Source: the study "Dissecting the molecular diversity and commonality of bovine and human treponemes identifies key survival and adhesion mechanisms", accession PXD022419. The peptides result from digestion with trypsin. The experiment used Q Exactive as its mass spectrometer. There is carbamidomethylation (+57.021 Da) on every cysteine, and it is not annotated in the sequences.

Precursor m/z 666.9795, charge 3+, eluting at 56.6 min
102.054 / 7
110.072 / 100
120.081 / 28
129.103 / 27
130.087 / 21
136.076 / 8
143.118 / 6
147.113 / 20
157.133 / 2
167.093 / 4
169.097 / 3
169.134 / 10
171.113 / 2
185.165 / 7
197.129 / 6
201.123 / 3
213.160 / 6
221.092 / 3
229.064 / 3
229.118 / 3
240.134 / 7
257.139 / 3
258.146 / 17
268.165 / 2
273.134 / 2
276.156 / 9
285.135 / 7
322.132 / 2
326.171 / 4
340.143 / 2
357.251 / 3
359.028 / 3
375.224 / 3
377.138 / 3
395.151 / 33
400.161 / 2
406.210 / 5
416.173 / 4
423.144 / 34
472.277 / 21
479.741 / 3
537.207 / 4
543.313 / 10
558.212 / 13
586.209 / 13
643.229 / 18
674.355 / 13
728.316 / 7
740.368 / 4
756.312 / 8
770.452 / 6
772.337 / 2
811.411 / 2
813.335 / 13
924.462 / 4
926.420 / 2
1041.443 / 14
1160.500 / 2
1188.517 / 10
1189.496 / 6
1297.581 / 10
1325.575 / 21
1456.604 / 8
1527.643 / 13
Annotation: 147.113 -> y1 +K; 276.156 -> y2 +E; 375.224 -> y3 +V; 472.277 -> y4 +P; 543.313 -> y5 +A; 674.355 -> y6 +M; 811.411 -> y7 +H; 406.210 -> y7^2+; 479.741 -> y8^2+ +F; 229.064 -> b2 +MN[-17.0265]; 423.144 -> b4 +GH; 586.209 -> b5 +Y; 643.229 -> b6 +G; 756.312 -> b7 +L; 813.335 -> b8 +G; 926.420 -> b9 +I; 1041.443 -> b10 +D; 1188.517 -> b11 +F; 1325.575 -> b12 +H; 1456.604 -> b13 +M; 1527.643 -> b14 +A; 129.103 -> y1-18; 130.087 -> y1-17; 258.146 -> y2-18; 395.151 -> a4; 558.212 -> a5; 728.316 -> a7; 1297.581 -> a12; 143.118 -> internal GL-28; 169.097 -> internal AP; 169.134 -> internal PV-28; 171.113 -> internal GL; 197.129 -> internal PV; 201.123 -> internal ID-28; 221.092 -> internal YG; 229.118 -> internal ID; 257.139 -> internal FH-28; 268.165 -> internal APV; 285.135 -> internal FH; 326.171 -> internal PVE; 340.143 -> internal HMA; 400.161 -> internal DFH; 416.173 -> internal FHM; 102.054 -> imm(E); 110.072 -> imm(H); 120.081 -> imm(F); 136.076 -> imm(Y)
Likeliest peptide: MN[-17.0265]GHYGLGIDFHMAPVEK
How sure: fair, 70%
Runners-up: something unlisted [speculative, 30%]